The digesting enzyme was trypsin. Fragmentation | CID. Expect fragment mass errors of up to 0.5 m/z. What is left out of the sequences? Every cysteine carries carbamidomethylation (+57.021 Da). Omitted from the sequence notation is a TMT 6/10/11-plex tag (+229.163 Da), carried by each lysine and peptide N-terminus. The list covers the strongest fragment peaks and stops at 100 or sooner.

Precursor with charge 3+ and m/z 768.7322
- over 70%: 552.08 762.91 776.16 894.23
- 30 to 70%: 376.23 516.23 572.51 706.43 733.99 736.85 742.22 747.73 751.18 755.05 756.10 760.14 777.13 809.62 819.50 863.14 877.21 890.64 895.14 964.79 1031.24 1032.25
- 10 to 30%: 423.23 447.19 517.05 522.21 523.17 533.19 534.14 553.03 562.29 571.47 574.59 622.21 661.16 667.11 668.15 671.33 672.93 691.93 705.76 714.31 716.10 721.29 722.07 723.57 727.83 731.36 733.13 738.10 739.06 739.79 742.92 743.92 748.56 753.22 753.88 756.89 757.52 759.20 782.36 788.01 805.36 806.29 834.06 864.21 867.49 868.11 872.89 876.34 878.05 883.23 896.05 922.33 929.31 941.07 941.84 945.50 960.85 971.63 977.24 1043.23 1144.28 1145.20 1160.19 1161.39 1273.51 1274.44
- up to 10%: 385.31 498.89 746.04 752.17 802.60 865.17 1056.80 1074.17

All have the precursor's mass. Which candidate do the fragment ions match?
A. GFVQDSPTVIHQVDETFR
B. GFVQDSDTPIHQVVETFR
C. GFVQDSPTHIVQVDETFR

Pick A, GFVQDSPTVIHQVDETFR.

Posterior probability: 0.99
Peak assignments:
y8(2+): 516.23
b3: 533.19
y4: 552.08
y4 13C: 553.03
y9(2+): 572.51
y10(2+): 622.21
b4: 661.16
y5: 667.11
y5 13C: 668.15
y11(2+): 672.93
b11(2+): 705.76
y12(2+): 721.29
b5-NH3: 759.20
precursor-H2O(3+): 762.91
b5: 776.16
b5 13C: 777.13
b13(2+): 819.50
b6: 863.14
b6 13C: 864.21
y7: 894.23
y7 13C: 895.14
y8: 1031.24
y8 13C: 1032.25
y9: 1144.28
y9 13C: 1145.20
b10: 1273.51